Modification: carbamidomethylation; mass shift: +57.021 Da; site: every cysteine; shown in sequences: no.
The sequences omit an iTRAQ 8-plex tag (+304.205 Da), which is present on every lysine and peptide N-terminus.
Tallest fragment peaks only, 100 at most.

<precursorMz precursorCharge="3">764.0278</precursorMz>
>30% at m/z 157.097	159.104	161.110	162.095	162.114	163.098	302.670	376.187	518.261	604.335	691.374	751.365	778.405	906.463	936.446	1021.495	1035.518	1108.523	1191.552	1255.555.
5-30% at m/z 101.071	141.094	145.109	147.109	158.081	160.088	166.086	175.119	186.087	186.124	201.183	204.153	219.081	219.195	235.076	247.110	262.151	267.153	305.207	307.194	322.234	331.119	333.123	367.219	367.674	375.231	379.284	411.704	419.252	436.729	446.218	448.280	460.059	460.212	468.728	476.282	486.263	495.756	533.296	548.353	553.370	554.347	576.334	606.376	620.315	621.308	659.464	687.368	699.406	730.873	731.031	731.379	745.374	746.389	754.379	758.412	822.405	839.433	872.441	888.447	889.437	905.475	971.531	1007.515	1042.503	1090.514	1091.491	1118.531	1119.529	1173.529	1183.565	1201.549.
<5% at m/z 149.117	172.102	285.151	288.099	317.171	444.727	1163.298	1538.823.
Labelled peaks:
  101.071 imm(Q)
  175.119 y1+
  186.087 NA internal
  219.081 AM[Oxidation] internal
  235.076 M[Oxidation]S internal
  247.110 VM[Oxidation] internal
  262.151 y2+
  302.670 y5++
  333.123 NAM[Oxidation] internal
  375.231 y3+
  419.252 b1+
  444.727 y8-H2O++
  476.282 y4+
  533.296 b2+
  576.334 a3+
  604.335 b3+
  687.368 b4-CH4SO+
  691.374 y6+
  751.365 b4+
  758.412 b5-CH4SO+
  778.405 y7+
  822.405 b5+
  888.447 y8-H2O+
  889.437 y8-NH3+
  906.463 y8+
  936.446 b6+
  1021.495 y9+
  1035.518 b7+
  1090.514 y10-H2O+
  1091.491 y10-NH3+
  1108.523 y10+
  1191.552 y11-CH4SO+
  1255.555 y11+
Likeliest peptide: NNAM[Oxidation]ANVM[Oxidation]SDQSSQTLSR (confidence 99%)
Mods: oxidation on M4 and oxidation on M8; Elemental formula: C82[13C]7H152N29[15N]O36S2; Precursor mass error: -0.7 ppm; Bonds covered: 17 of 17; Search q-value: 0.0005; From protein: histone acetyltransferase (PHATRDRAFT_45703, B7FYK8); Protein positions: 352-369; Precursor neutral mass: 2289.062 Da

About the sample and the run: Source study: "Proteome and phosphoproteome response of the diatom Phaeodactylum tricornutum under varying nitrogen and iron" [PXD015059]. Taxonomy: Phaeodactylum tricornutum. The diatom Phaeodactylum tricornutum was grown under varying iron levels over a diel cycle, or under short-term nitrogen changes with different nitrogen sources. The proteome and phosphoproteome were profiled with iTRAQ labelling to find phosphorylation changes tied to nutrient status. Sample details: material: cells. Proteolytic enzyme: trypsin. Instrument for these spectra: LTQ Orbitrap Velos.